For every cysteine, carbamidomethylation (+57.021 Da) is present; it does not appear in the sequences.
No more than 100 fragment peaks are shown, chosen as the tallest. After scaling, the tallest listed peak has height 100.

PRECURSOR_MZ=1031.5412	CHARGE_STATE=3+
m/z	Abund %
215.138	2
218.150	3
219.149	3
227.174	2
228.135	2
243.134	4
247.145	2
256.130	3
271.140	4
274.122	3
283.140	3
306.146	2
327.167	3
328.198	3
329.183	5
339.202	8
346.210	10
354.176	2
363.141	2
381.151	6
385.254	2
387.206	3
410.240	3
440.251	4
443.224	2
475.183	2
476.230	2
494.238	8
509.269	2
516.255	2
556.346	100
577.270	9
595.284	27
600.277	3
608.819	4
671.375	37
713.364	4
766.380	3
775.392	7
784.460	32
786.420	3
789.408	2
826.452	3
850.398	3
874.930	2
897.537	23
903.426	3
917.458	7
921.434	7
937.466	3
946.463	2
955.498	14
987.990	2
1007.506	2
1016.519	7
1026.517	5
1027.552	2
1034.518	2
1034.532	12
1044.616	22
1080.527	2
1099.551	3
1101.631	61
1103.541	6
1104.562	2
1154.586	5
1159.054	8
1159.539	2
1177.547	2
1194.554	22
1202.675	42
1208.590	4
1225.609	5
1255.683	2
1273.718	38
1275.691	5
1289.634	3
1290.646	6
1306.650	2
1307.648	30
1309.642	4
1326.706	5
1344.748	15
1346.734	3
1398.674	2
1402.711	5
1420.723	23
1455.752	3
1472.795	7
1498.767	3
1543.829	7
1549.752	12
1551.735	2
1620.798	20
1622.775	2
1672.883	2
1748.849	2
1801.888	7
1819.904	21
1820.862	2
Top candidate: ENHLTPGTALCLLEAQAATGFIIDPIQAK
Match confidence: secure, 99%
PTMs: only the fixed ones; Monoisotopic mass: 3091.6012 Da; Error: +0.2 ppm; Protein match: Epiplakin isoform X1 (eppk1, A0AC58HX54); Residues: 922-950; Precursor neutral mass: 3091.602 Da; Order not shown by the fragments: E1-H3, P6-T8, P25-I26, A28-K29
Fragment ions:
218.150 → y2
346.210 → y3
556.346 → y5
671.375 → y6
784.460 → y7
897.537 → y8
1044.616 → y9
1101.631 → y10
1202.675 → y11
1273.718 → y12
1344.748 → y13
1472.795 → y14
1543.829 → y15
1672.883 → y16
381.151 → b3
494.238 → b4
595.284 → b5
850.398 → b8
921.434 → b9
1034.532 → b10
1194.554 → b11
1307.648 → b12
1420.723 → b13
1549.752 → b14
775.392 → b14++
1620.798 → b15
1748.849 → b16
874.930 → b16++
1819.904 → b17
328.198 → y3-H2O
329.183 → y3-NH3
1255.683 → y12-H2O
363.141 → b3-H2O
476.230 → b4-H2O
577.270 → b5-H2O
903.426 → b9-H2O
1016.519 → b10-H2O
1177.547 → b11-NH3
1289.634 → b12-H2O
1402.711 → b13-H2O
766.380 → b14-H2O++
1801.888 → b17-H2O
937.466 → b18-NH3++
987.990 → b19-NH3++
215.138 → internal-LT
227.174 → internal-LL
243.134 → internal-LE
256.130 → internal-TPG
271.140 → internal-AQA
274.122 → internal-LC
306.146 → internal-TGF
327.167 → internal-PGTA
339.202 → internal-PIQ
387.206 → internal-LCL
410.240 → internal-PIQA
440.251 → internal-PGTAL
600.277 → internal-PGTALC

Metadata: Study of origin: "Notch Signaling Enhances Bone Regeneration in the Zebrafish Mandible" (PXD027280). Species: Danio rerio. The sample: material: regenerating mandible tissue. Peptides were produced with trypsin as the protease. Data acquired on Q Exactive HF. Where isotope peaks gave a fragment's charge, it was converted to its singly charged m/z.